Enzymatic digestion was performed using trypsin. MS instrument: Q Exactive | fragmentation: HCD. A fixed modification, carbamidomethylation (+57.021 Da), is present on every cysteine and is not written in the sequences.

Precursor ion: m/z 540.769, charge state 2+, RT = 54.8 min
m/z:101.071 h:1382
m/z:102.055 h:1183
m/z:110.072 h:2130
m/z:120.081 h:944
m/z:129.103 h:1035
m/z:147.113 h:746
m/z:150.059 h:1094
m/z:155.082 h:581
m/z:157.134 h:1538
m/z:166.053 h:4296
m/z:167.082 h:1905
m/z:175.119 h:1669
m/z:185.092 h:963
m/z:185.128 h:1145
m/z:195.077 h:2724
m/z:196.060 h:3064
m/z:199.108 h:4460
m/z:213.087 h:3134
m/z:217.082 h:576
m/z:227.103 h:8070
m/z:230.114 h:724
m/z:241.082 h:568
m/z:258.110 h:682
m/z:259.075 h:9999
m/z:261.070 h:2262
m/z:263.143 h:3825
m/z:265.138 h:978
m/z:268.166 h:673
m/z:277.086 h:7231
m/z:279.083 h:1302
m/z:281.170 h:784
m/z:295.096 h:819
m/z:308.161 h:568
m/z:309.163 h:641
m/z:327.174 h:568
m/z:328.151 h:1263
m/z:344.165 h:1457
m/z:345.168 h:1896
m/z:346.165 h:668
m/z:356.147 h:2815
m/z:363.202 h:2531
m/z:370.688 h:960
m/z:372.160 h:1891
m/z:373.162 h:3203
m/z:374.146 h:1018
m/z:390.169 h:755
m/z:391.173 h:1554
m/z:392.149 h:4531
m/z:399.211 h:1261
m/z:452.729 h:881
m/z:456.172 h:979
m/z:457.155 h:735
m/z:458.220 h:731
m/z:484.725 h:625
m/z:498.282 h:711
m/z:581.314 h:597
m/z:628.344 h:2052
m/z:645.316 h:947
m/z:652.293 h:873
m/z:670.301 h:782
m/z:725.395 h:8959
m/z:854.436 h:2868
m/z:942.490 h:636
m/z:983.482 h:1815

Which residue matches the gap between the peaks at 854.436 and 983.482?
Gap 129.046: glutamate (E), residue mass 129.043.

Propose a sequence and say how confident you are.
PEEPPELNR [secure]

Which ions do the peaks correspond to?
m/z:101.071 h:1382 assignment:?
m/z:102.055 h:1183 assignment:imm E
m/z:110.072 h:2130 assignment:?
m/z:120.081 h:944 assignment:?
m/z:129.103 h:1035 assignment:?
m/z:147.113 h:746 assignment:?
m/z:150.059 h:1094 assignment:?
m/z:155.082 h:581 assignment:?
m/z:157.134 h:1538 assignment:?
m/z:166.053 h:4296 assignment:?
m/z:167.082 h:1905 assignment:?
m/z:175.119 h:1669 assignment:y1+
m/z:185.092 h:963 assignment:?
m/z:185.128 h:1145 assignment:?
m/z:195.077 h:2724 assignment:?
m/z:196.060 h:3064 assignment:?
m/z:199.108 h:4460 assignment:a2+
m/z:213.087 h:3134 assignment:?
m/z:217.082 h:576 assignment:?
m/z:227.103 h:8070 assignment:b2+
m/z:230.114 h:724 assignment:?
m/z:241.082 h:568 assignment:?
m/z:258.110 h:682 assignment:?
m/z:259.075 h:9999 assignment:?
m/z:261.070 h:2262 assignment:?
m/z:263.143 h:3825 assignment:?
m/z:265.138 h:978 assignment:?
m/z:268.166 h:673 assignment:?
m/z:277.086 h:7231 assignment:?
m/z:279.083 h:1302 assignment:?
m/z:281.170 h:784 assignment:?
m/z:295.096 h:819 assignment:?
m/z:308.161 h:568 assignment:?
m/z:309.163 h:641 assignment:?
m/z:327.174 h:568 assignment:?
m/z:328.151 h:1263 assignment:a3+
m/z:344.165 h:1457 assignment:?
m/z:345.168 h:1896 assignment:?
m/z:346.165 h:668 assignment:?
m/z:356.147 h:2815 assignment:b3+
m/z:363.202 h:2531 assignment:y6++
m/z:370.688 h:960 assignment:?
m/z:372.160 h:1891 assignment:?
m/z:373.162 h:3203 assignment:?
m/z:374.146 h:1018 assignment:?
m/z:390.169 h:755 assignment:?
m/z:391.173 h:1554 assignment:?
m/z:392.149 h:4531 assignment:?
m/z:399.211 h:1261 assignment:?
m/z:452.729 h:881 assignment:?
m/z:456.172 h:979 assignment:?
m/z:457.155 h:735 assignment:?
m/z:458.220 h:731 assignment:?
m/z:484.725 h:625 assignment:?
m/z:498.282 h:711 assignment:?
m/z:581.314 h:597 assignment:?
m/z:628.344 h:2052 assignment:y5+
m/z:645.316 h:947 assignment:?
m/z:652.293 h:873 assignment:?
m/z:670.301 h:782 assignment:?
m/z:725.395 h:8959 assignment:y6+
m/z:854.436 h:2868 assignment:y7+
m/z:942.490 h:636 assignment:?
m/z:983.482 h:1815 assignment:y8+

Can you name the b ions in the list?
b2 and b3.

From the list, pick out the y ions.
y1, y5, y6, y7 and y8.